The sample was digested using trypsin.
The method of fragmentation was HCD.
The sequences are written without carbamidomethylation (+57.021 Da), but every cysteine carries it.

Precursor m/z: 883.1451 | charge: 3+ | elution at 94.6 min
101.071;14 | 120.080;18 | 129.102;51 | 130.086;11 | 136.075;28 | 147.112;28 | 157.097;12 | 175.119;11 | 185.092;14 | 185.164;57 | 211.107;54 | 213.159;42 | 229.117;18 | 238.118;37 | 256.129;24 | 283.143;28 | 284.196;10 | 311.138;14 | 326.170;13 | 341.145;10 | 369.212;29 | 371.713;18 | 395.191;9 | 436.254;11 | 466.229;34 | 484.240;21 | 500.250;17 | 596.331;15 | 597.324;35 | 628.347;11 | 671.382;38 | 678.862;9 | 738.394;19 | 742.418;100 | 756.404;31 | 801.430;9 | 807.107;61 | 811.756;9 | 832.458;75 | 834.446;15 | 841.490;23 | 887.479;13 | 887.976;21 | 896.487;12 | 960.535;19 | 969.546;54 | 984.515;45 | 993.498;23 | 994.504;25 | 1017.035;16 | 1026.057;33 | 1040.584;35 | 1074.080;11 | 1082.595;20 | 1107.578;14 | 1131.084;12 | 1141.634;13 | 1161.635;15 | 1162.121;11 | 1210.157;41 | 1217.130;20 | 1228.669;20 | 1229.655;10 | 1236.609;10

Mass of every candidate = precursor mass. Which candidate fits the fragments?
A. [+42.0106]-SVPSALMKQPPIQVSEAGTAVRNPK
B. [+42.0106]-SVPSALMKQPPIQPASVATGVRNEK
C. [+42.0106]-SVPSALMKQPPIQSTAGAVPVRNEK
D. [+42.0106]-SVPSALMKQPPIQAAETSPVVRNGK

[+42.0106]-SVPSALMKQPPIQSTAGAVPVRNEK, listed as C. b and y ions with a match: 15 for A, 16 for B, 21 for C and 15 for D.

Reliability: 99%
Peaks accounted for: 101.071 imm. Q, 129.102 y1-H2O, 130.086 y1-NH3, 147.112 y1, 157.097 int PS-CO, 185.092 int PS, 211.107 b2-H2O, 229.117 b2, 238.118 int PSA-H2O, 256.129 int PSA, 326.170 b3, 369.212 int PSAL, 371.713 y6(2+), 395.191 b4-H2O, 436.254 int QPPI, 466.229 b5-H2O, 484.240 b5, 500.250 int PSALM, 597.324 b6, 628.347 int PSALMK, 678.862 y13(2+), 742.418 y6, 807.107 y23(3+), 832.458 y16(2+), 841.490 y7, 887.479 y17-H2O(2+), 887.976 y17-NH3(2+), 896.487 y17(2+), 960.535 y18(2+), 969.546 y9, 984.515 b9, 1026.057 y19(2+), 1040.584 y10, 1074.080 y20-NH3(2+), 1082.595 y20(2+), 1141.634 y11, 1161.635 y22(2+), 1210.157 y23(2+), 1228.669 y12